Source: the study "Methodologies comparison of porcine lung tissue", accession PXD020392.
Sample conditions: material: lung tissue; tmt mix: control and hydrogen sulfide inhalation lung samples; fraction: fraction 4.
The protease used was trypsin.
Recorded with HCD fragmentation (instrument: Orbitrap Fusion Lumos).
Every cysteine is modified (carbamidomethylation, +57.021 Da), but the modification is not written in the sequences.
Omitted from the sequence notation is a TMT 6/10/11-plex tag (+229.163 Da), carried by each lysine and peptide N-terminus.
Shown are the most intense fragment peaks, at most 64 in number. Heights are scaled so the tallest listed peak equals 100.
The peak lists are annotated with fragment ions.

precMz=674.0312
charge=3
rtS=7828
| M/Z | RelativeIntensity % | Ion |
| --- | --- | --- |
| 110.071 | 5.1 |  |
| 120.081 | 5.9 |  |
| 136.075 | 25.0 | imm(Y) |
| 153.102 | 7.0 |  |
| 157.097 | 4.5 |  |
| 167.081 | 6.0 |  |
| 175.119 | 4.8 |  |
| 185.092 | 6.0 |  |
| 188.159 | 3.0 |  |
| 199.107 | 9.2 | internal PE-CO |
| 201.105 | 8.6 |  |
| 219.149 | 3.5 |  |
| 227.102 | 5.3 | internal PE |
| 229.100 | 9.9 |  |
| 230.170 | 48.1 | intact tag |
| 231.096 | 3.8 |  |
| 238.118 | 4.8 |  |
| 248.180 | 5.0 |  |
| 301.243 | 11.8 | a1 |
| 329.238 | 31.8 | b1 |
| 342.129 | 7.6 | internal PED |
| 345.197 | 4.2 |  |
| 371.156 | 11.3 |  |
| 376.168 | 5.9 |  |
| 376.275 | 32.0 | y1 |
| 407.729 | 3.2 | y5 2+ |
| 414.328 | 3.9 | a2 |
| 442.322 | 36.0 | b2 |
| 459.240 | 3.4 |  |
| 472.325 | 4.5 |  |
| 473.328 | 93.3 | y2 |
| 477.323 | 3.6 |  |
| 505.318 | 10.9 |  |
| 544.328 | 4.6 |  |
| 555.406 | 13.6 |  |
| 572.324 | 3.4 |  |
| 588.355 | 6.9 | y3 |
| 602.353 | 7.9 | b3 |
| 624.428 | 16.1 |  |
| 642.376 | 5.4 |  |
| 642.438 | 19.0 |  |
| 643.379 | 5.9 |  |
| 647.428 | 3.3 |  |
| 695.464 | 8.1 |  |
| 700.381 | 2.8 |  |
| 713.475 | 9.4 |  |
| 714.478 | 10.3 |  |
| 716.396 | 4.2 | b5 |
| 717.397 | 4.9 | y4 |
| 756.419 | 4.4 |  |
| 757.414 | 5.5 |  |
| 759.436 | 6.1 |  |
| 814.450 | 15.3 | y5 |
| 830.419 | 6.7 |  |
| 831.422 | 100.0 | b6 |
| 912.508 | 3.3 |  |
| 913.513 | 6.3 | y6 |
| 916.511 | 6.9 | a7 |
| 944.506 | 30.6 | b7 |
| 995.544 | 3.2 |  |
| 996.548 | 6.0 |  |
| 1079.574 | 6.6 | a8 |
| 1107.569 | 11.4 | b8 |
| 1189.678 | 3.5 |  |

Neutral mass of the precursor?
2019.072 Da, which is the difference m/z − 1.00728 multiplied by 3.

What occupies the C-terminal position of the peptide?
It is lysine (K).

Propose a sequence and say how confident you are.
VLCGGDLYVPEDPK (almost certain, 99%)

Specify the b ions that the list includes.
b1, b2, b3, b5, b6, b7 and b8.

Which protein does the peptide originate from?
4-trimethylaminobutyraldehyde dehydrogenase (ALDH9A1, Q29228), residues 353 to 366.

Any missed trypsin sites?
No site was missed.

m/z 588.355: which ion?
The signal at m/z 588.355 corresponds to y3, namely the last 3 residues (DPK), charge 1+.